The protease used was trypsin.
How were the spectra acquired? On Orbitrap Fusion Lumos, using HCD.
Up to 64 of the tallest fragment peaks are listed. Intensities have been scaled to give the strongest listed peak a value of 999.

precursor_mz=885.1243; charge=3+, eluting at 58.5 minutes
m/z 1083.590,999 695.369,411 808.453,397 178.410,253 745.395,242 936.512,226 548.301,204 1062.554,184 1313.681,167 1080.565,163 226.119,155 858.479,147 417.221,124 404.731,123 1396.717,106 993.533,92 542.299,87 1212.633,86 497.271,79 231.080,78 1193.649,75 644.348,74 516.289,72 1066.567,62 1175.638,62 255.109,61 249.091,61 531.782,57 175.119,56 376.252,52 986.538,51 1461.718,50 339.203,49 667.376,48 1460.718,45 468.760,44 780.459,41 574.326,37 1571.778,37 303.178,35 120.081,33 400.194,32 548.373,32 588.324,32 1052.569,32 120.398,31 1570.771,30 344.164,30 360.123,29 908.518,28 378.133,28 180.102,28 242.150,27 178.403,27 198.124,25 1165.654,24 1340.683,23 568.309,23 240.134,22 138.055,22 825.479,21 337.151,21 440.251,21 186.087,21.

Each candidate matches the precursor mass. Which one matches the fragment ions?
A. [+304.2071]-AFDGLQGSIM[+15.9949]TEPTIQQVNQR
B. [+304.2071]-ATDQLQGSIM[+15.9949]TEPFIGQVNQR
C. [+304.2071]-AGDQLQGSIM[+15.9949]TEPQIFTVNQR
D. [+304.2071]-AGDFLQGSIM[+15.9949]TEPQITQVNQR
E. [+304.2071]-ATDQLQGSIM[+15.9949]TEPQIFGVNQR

Candidate D, [+304.2071]-AGDFLQGSIM[+15.9949]TEPQITQVNQR.

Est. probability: 0.99
Labelled peaks:
120.081: immonium F
175.119: y1
186.087: internal-QG
198.124: internal-PQ-28
226.119: internal-PQ
231.080: internal-M[+15.9949]T-18
242.150: internal-LQ
249.091: internal-M[+15.9949]T
303.178: y2
339.203: internal-PQI
360.123: internal-M[+15.9949]TE-18
376.252: b1
378.133: internal-M[+15.9949]TE
400.194: y3-17
417.221: y3
440.251: internal-PQIT
516.289: y4
542.299: y9^2+
548.301: b3
568.309: internal-PQITQ
644.348: y5
667.376: a4
695.369: b4
745.395: y6
780.459: a5
808.453: b5
858.479: y7
908.518: a6
936.512: b6
986.538: y8
993.533: b7
1052.569: a8
1062.554: b8-18
1066.567: y9-17
1080.565: b8
1083.590: y9
1165.654: a9
1175.638: b9-18
1193.649: b9
1212.633: y10
1313.681: y11
1340.683: b10
1396.717: y12-64
1460.718: y12
1461.718: y12 isotope
1570.771: b12
1571.778: b12 isotope